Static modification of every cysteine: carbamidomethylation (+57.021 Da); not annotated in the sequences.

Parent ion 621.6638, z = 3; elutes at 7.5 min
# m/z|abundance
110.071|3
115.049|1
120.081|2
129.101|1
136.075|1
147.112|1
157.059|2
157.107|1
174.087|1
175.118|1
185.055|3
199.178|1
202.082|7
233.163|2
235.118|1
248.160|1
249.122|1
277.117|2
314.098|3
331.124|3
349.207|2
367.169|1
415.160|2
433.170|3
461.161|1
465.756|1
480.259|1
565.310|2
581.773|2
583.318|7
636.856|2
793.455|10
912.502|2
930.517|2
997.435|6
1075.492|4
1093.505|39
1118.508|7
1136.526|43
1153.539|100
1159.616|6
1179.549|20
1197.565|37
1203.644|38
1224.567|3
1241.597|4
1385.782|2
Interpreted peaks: {"y7": 793.455, "b2": 202.082, "y5": 583.318, "y10": 1159.616, "b2-NH3": 185.055, "b3-NH3": 314.098, "b3": 331.124, "immonium H": 110.071, "y12": 1385.782, "immonium F": 120.081, "y8": 930.517, "y8-H2O": 912.502, "y3": 349.207, "y5-H2O": 565.310, "y11++": 636.856, "y1-H2O": 129.101, "a2": 174.087, "y2": 248.160, "y1": 147.112, "b4-NH3": 461.161, "y8++": 465.756}
Assignment: SNEFIITQHPLPHTTK - 99%
Monoisotopic mass: 1861.9686 Da; Precursor mass error: +0.5 ppm; Matched intensity: 16%; Backbone bonds with an ion: 11 of 15; Residues whose order the peaks leave open: S1-N2, T7-Q8, P10-L11, P12-H13

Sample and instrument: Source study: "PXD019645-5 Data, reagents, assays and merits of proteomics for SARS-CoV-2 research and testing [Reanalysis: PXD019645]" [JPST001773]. Proteins were cut into peptides with trypsin. For these measurements the instrument was Orbitrap Fusion Lumos.